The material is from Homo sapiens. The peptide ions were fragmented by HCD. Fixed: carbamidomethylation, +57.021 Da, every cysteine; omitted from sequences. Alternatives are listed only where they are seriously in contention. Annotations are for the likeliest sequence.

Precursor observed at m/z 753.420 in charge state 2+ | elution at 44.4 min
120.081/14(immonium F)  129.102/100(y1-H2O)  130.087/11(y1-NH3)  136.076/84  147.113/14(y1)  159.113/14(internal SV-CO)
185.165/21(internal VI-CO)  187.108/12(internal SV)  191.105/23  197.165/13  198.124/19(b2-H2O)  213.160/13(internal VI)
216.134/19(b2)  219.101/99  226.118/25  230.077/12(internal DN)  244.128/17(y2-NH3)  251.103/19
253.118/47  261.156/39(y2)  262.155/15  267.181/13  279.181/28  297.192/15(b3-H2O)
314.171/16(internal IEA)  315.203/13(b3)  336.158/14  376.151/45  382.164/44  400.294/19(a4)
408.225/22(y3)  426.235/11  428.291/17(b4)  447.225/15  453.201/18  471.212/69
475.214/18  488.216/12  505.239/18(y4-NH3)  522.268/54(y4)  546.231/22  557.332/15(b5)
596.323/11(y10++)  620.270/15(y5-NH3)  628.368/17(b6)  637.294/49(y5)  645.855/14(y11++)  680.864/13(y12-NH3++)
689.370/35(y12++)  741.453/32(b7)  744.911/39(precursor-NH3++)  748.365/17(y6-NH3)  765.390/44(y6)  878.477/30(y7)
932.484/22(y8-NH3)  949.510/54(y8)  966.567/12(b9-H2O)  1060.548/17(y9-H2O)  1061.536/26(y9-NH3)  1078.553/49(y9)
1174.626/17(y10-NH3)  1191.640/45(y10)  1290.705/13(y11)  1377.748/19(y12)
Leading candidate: KSVIEALKDNFNK - 0.99
PTMs: none | Elemental formula: C67H112N18O21 | Monoisotopic mass: 1504.8249 Da | Matched intensity: 63% | Backbone bonds with an ion: 12 of 12 | From protein: Ribosome-recycling factor, mitochondrial (MRRF, Q96E11) | Position in protein: 93-105 | Measured neutral mass: 1504.825 Da | Order not fixed by the main ion series: none